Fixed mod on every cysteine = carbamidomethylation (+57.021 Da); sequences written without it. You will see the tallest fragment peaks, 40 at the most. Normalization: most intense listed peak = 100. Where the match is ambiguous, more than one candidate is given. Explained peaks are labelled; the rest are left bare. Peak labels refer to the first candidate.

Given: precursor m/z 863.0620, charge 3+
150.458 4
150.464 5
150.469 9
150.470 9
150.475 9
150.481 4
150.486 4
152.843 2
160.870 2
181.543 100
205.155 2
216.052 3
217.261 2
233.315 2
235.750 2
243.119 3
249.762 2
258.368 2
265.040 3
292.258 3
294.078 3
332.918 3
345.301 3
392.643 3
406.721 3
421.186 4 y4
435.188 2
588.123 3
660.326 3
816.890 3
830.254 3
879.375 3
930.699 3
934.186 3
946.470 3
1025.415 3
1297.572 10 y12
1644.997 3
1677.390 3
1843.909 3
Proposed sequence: PTVTM[Oxidation]MQVEEKPDVTYSDVGGCK
Conf.: 0.35
Not ruled out: PTVTMM[Oxidation]QVEEKPDVTYSDVGGCK (0.25)
Same sequence; the site is what is uncertain.
Observed mass: 2586.164 Da

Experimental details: The origin of the sample is Homo sapiens. The sample: strain: HCT116; material: cells; genotype: RPN11 biotin-TEV tagged knock-in; treatment: in situ SDA UV crosslinking. Enzyme: trypsin. The measurements were made on Orbitrap Eclipse.